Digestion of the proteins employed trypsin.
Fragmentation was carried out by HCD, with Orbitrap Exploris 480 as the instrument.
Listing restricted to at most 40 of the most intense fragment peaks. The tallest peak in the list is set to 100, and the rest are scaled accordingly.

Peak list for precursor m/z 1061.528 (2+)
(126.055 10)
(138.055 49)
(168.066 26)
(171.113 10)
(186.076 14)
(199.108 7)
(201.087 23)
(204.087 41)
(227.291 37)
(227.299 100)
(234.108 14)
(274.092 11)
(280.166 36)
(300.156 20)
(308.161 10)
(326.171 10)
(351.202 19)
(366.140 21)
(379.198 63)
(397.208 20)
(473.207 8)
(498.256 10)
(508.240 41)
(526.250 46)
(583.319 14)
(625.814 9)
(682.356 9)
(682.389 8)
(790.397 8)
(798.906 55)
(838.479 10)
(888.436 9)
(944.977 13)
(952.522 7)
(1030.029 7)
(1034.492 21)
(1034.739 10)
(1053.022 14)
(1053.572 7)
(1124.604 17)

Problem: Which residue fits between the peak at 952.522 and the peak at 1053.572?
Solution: The two peaks differ by 101.050; this matches threonine (T), residue mass 101.048.

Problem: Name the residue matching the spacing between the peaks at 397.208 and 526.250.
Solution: Observed difference: 129.042. Matching residue: glutamate (E). Residue mass: 129.043.

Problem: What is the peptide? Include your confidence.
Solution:
* EPVAEPDIM(+15.99)ATNGVVHVITN (confidence 95%)

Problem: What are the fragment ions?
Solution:
| m/z | ion |
|---|---|
| 171.113 | internal VA |
| 199.108 | a2 |
| 201.087 | internal AE |
| 234.108 | y2 |
| 300.156 | internal VAE |
| 308.161 | b3-H2O |
| 326.171 | b3 |
| 379.198 | b4-H2O |
| 397.208 | b4 |
| 473.207 | internal PDIM(+15.99) |
| 498.256 | a5 |
| 508.240 | b5-H2O |
| 526.250 | b5 |
| 583.319 | y5 |
| 682.389 | y6 |
| 790.397 | y15-NH3 2+ |
| 798.906 | y15 2+ |
| 838.479 | y8 |
| 888.436 | b17 2+ |
| 944.977 | b18 2+ |
| 952.522 | y9 |
| 1053.022 | precursor-NH3 2+ |
| 1053.572 | y10 |
| 1124.604 | y11 |